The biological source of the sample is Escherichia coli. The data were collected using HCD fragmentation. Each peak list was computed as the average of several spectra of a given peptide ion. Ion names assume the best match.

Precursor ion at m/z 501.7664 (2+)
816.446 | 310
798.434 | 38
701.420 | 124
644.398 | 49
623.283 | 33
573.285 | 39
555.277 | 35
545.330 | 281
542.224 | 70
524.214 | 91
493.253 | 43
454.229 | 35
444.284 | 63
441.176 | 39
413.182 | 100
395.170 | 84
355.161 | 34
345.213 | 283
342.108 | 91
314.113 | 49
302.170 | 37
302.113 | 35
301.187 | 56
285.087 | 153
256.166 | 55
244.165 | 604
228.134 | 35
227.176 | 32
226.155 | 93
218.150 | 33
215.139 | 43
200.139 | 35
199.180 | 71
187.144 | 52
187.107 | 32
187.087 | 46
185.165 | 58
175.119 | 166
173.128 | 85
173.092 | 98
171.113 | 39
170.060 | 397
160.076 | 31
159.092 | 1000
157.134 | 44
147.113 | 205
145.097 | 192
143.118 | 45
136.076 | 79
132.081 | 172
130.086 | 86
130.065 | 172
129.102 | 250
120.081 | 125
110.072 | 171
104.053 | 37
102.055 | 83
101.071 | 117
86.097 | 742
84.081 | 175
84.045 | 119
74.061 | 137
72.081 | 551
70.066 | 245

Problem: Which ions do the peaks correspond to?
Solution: y1 +K 147.113, y2 +P 244.165, y3 +T 345.213, y4 +V 444.284, y5 +T 545.330, y6 +V 644.398, y7 +G 701.420, y8 +N(+0.98) 816.446, b2 +WN(+0.98) 302.113, y1-H2O 129.102, y1-NH3 130.086, y2-H2O 226.155, y8-H2O 798.434, b2-NH3 285.087, b3-NH3 342.108, b4-NH3 441.176, b5-NH3 542.224, precursor-NH3++ 493.253, int. TVT 302.170, imm P 70.066, imm V 72.081, imm T 74.061, imm K-NH3 84.081, imm W 159.092

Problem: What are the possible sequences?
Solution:
  WN(+0.98)GVTVTPK | high

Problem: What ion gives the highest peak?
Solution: The peak at m/z 159.092 is the ion imm W, which here means the immonium ion of tryptophan.

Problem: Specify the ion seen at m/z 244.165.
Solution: m/z 244.165 is y2: the last 2 residues (PK), charge 1+.

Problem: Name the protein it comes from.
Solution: Protein YgiW (ygiW, P0ADU5), residues 94 to 102.

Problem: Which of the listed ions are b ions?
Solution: b2.